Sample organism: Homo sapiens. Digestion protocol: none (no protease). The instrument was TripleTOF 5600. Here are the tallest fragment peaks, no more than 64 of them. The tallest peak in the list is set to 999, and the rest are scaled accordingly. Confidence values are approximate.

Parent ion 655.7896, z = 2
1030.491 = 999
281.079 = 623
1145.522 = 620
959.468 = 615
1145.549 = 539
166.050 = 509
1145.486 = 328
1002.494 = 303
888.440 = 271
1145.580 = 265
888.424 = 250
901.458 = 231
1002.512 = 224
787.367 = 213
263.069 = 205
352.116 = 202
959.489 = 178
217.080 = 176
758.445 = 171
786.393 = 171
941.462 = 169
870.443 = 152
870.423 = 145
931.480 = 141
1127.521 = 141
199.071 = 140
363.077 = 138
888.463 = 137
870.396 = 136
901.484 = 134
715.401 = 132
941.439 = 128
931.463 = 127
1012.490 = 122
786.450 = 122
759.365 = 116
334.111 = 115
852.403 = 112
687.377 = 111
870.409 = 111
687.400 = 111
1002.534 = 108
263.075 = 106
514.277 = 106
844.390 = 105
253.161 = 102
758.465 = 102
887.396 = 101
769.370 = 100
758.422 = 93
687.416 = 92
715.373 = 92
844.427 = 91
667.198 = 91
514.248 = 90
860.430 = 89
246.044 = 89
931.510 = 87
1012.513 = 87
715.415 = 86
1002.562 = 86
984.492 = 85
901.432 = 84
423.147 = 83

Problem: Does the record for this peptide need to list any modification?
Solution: Yes, it is modified: oxidation on M11.

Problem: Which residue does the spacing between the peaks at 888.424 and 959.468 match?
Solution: Peak-to-peak difference 71.044; matches alanine (A), residue mass 71.037.

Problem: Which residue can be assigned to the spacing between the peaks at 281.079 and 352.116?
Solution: Here the gap is 71.037, a match for alanine (A) with its residue mass of 71.037.

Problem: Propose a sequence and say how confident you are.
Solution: EDLRSWTAADM[+15.9949]
P(correct): 0.99

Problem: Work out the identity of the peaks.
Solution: 166.050 y1; 217.080 a2; 263.069 y2-H2O; 281.079 y2; 334.111 y3-H2O; 352.116 y3; 423.147 y4; 514.248 b4; 759.365 a6; 769.370 b6-H2O; 787.367 b6; 860.430 a7; 870.409 b7-H2O; 888.424 b7; 931.463 a8; 941.439 b8-H2O; 959.468 b8; 1002.494 a9; 1012.490 b9-H2O; 1030.491 b9; 1127.521 b10-H2O; 1145.522 b10

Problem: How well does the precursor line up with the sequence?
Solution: m/z calculated: 655.7877. Resulting error: +2.9 ppm.

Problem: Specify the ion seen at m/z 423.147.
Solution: At m/z 423.147: y4, corresponding to the last 4 residues (AADM), charge 1+.

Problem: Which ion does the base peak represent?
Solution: m/z 1030.491 is b9: the first 9 residues (EDLRSWTAA), charge 1+.

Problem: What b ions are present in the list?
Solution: b4, b6, b7, b8, b9 and b10.